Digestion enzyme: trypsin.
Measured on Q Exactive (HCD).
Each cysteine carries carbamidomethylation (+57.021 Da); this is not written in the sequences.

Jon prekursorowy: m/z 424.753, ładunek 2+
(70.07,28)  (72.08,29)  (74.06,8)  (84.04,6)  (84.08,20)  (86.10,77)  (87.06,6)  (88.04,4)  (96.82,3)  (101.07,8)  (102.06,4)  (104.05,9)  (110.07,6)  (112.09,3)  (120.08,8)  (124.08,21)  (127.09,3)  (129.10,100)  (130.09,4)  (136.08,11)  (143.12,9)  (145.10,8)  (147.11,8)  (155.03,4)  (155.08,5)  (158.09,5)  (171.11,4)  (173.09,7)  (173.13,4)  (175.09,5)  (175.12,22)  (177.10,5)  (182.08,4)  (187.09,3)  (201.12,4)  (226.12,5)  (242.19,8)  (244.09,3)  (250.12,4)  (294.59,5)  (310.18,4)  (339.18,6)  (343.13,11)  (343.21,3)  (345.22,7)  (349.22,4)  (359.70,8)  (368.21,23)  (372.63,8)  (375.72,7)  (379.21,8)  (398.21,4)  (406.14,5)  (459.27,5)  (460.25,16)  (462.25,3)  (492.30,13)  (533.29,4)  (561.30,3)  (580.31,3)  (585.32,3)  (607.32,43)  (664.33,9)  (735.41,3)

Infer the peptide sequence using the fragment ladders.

At charge 2+, a precursor m/z of 424.753 gives a neutral mass of 847.491 Da.

y ladder from the C-terminus, baseline water + proton = 19.018:
y1 175.12: +156.10 = R
y3 379.21: +204.09 = a gap that may be F + G (this step gives no order)
y4 492.30: +113.09 = L/I
y5 607.32: +115.02 = D
y6 735.41: +128.09 = K
How far from the last y ion to MH+? 113.09 = L/I

Sequence with mass gaps: LKDL[gap 204.09]R. Each L may be isoleucine.

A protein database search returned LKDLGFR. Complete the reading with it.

- GF: calculated 204.090, observed 204.09
Calculated mass 847.492 Da; observed 847.491 Da.

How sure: confident, 99%
Interpreted peaks: y1 at 175.12 | y3 at 379.21 | y4 at 492.30 | y5 at 607.32 | y6 at 735.41 | y6(2+) at 368.21 | b2 at 242.19 | y1-NH3 at 158.09 | y6-NH3(2+) at 359.70 | imm K-NH3 at 84.08 | imm L/I at 86.10 | imm D at 88.04 | imm R-NH3 at 112.09 | imm F at 120.08